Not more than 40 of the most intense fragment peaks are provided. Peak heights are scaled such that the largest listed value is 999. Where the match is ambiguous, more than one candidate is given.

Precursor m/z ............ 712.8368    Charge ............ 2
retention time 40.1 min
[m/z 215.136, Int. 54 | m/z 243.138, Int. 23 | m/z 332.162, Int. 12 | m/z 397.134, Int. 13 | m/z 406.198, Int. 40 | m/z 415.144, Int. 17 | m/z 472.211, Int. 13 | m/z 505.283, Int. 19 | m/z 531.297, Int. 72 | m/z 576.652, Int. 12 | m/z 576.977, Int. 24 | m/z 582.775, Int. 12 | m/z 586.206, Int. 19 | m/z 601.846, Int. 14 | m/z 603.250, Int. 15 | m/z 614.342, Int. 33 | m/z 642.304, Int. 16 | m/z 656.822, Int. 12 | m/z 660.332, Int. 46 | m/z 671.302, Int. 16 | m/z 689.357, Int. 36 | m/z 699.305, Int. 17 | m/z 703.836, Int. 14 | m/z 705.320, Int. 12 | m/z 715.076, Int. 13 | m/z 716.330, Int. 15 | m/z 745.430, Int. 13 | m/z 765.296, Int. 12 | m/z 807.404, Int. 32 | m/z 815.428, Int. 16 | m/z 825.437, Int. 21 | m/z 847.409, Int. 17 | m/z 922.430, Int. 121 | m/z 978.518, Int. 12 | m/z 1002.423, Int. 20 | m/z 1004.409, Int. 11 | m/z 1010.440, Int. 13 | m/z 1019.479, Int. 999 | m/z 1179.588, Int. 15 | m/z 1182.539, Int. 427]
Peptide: ELYPDFENLER [secure, 99%]
Monoisotopic mass: 1423.6620 Da
Matched intensity: 80%
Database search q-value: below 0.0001
Species: Flavobacterium johnsoniae
Measured neutral mass: 1423.659 Da
Labelled peaks:
mz,ion
215.136,a2
243.138,b2
406.198,b3
531.297,y4
582.775,y9-H2O++
660.332,y5
703.836,precursor-H2O++
716.330,int PDFENL
807.404,y6
922.430,y7
1019.479,y8
1182.539,y9

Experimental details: The biological source of the sample is Flavobacterium johnsoniae. Protein digestion was performed with trypsin. For these measurements the instrument was timsTOF Pro.